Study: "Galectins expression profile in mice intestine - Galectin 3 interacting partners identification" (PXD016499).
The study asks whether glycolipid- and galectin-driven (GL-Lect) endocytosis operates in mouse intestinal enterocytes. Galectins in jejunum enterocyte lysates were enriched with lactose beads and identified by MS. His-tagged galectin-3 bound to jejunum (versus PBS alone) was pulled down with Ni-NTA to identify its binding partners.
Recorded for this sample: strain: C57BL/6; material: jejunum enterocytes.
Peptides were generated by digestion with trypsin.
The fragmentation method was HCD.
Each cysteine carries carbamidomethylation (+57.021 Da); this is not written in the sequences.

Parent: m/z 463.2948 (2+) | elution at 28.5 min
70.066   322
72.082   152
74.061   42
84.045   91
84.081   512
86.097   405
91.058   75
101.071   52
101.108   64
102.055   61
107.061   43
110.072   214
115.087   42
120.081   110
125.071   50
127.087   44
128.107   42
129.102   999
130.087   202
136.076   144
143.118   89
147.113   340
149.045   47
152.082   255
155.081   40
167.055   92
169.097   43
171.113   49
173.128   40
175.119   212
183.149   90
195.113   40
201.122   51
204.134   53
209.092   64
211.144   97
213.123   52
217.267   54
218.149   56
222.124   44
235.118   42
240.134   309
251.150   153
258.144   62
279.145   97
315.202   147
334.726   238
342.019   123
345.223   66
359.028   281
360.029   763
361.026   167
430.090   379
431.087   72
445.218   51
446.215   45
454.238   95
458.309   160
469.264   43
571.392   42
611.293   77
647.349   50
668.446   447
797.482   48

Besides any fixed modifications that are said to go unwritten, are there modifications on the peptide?
Nope.

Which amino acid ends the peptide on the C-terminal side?
Arginine, symbol R.

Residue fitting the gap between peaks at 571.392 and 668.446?
gap=97.054; residue=proline (P); residue mass=97.053

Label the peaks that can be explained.
imm P: 70.066
imm V: 72.082
imm E-H2O: 84.045
imm K-NH3: 84.081
imm L/I: 86.097
a1: 101.108
imm E: 102.055
y1: 175.119
b2-H2O: 240.134
b2: 258.144
y6^2: 334.726
y3: 345.223
y4: 458.309
y5: 571.392
y6: 668.446
y7: 797.482

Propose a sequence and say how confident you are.
1. KEPLIVAR 0.99

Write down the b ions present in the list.
b2.

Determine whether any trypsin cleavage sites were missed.
1: after K1.

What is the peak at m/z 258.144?
mz=258.144; ion=b2; description=the first 2 residues (KE), charge 1+

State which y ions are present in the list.
y1, y3, y4, y5, y6 and y7.